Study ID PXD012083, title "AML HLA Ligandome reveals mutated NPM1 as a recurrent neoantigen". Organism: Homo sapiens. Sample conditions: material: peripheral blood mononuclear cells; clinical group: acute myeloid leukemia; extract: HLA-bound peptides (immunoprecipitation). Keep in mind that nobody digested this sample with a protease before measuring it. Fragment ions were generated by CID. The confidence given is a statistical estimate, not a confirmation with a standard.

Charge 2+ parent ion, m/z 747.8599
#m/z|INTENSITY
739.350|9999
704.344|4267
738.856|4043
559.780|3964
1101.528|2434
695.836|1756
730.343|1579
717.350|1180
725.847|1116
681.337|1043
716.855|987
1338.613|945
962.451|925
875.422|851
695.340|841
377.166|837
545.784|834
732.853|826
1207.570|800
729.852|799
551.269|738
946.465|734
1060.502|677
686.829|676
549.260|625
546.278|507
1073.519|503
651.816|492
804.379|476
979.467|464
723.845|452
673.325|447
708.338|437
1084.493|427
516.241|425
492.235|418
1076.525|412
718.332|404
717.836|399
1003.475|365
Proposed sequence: RMFGGPGTASRPSSS, very strong
PTMs: none
Theoretical neutral mass: 1493.7045 Da
Error: +0.5 ppm
Bonds covered: 11 of 14
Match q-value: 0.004
Protein match: Vimentin (VIM, P08670)
Residues: 13-27
Observed mass: 1493.705 Da
Fragment matches:
| m/z | ion |
|---|---|
| 377.166 | y4 |
| 492.235 | b4 |
| 516.241 | y5-NH3 |
| 549.260 | b5 |
| 551.269 | b11-NH3++ |
| 559.780 | b11++ |
| 651.816 | b13++ |
| 673.325 | y7-H2O |
| 686.829 | b14-NH3++ |
| 695.340 | b14++ |
| 738.856 | prec-H2O++ |
| 739.350 | prec-NH3++ |
| 804.379 | b8 |
| 875.422 | b9 |
| 946.465 | y10 |
| 962.451 | b10 |
| 1003.475 | y11 |
| 1060.502 | y12 |
| 1101.528 | b11-NH3 |
| 1207.570 | y13 |
| 1338.613 | y14 |